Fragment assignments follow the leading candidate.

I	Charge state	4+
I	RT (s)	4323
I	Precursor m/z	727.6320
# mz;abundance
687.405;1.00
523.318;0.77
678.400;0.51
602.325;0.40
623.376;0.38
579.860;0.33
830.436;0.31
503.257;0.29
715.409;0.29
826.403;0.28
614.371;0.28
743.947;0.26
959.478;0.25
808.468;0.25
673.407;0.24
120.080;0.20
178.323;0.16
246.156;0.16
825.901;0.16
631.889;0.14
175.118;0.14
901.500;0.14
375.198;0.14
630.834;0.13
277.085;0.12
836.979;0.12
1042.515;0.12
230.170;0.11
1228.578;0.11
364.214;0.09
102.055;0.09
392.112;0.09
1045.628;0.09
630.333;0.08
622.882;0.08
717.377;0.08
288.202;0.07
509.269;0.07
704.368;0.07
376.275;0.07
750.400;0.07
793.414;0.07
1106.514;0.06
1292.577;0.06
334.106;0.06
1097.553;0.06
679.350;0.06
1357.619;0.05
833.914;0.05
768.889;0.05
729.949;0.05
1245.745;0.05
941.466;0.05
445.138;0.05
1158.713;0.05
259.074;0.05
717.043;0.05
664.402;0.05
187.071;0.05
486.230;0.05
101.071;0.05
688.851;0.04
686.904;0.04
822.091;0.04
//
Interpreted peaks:
175.118 → y1
246.156 → y2
375.198 → y3
503.257 → y4
602.325 → y5
715.409 → y6
830.436 → y7
959.478 → y8
1106.514 → y9
1292.577 → y11
1045.628 → b5
523.318 → b5(2+)
1158.713 → b6
579.860 → b6(2+)
1245.745 → b7
623.376 → b7(2+)
687.405 → b8(2+)
743.947 → b9(2+)
808.468 → b10(2+)
836.979 → b11(2+)
901.500 → b12(2+)
486.230 → y4-NH3
941.466 → y8-H2O
1042.515 → y9-CH4SO
1228.578 → y11-CH4SO
1357.619 → y12-CH4SO
614.371 → b7-H2O(2+)
678.400 → b8-H2O(2+)
187.071 → int Q[Deamidated]G
259.074 → int EM[Oxidation]-H2O
277.085 → int EM[Oxidation]
334.106 → int GEM[Oxidation]
392.112 → int M[Oxidation]ED
101.071 → immonium Q
102.055 → immonium E
230.170 → intact tag
Candidates, best first: {"[TMT6plex]-K[TMT6plex]LETDISQIQ[Deamidated]GEM[Oxidation]EDIVQEAR": "firm"}
Mods: a TMT 6/10/11-plex tag on the N-terminus, a TMT 6/10/11-plex tag on K1, deamidation on Q10 and oxidation on M13; Intensity explained: 74%; Cleavages seen: 16 of 20; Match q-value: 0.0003; Order not fixed by the main ion series: K1-D5

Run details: Sample organism: Mus musculus. Sample conditions: strain: C57BL/6J; material: quadriceps muscle; extract: TiO2 phosphopeptide enrichment (acetyl-lysine flow-through); sex: male; mixed groups: young, aged, aged + Corylin, pooled reference. Protein cleavage by trypsin. The instrument used was Orbitrap Fusion Lumos.